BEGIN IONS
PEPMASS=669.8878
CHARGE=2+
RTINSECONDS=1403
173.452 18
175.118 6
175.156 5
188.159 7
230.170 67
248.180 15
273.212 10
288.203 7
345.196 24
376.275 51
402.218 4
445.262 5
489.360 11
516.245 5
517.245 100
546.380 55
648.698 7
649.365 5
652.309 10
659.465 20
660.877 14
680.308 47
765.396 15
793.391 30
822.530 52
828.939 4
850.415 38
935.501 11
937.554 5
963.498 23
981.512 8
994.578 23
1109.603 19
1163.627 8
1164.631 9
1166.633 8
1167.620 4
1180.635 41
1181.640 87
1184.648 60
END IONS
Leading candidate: (tmt)-DGDYIGIK(tmt)
Estimated probability: 99%
PTMs: a TMT 6/10/11-plex tag on the N-terminus and a TMT 6/10/11-plex tag on K8 | Elemental formula: C55[13C]8H101N11[15N]2O18 | Theoretical neutral mass: 1337.7597 Da | Mass error: +1.0 ppm | Intensity explained: 64% | Source protein: PLAT domain-containing protein 1 (PLAT1, O65660) | Organism: Arabidopsis thaliana | Observed mass: 1337.761 Da | Residues the ladder does not order: none
Peak assignments: 230.17 (whole tag) | 345.20 (b1) | 376.28 (y1) | 402.22 (b2) | 489.36 (y2) | 517.25 (b3) | 546.38 (y3) | 652.31 (a4) | 659.47 (y4) | 660.88 (precursor-H2O^2) | 680.31 (b4) | 765.40 (a5) | 793.39 (b5) | 822.53 (y5) | 850.42 (b6) | 935.50 (a7) | 937.55 (y6) | 963.50 (b7) | 994.58 (y7)

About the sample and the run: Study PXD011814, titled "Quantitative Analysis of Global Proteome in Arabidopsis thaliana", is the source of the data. The material is from Arabidopsis thaliana. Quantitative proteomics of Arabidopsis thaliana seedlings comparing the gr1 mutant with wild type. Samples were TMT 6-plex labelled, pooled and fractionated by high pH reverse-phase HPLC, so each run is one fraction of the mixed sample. The sample: material: seedling. Digestion was done with trypsin. Peptides were fragmented with HCD and the spectra were recorded on Q Exactive.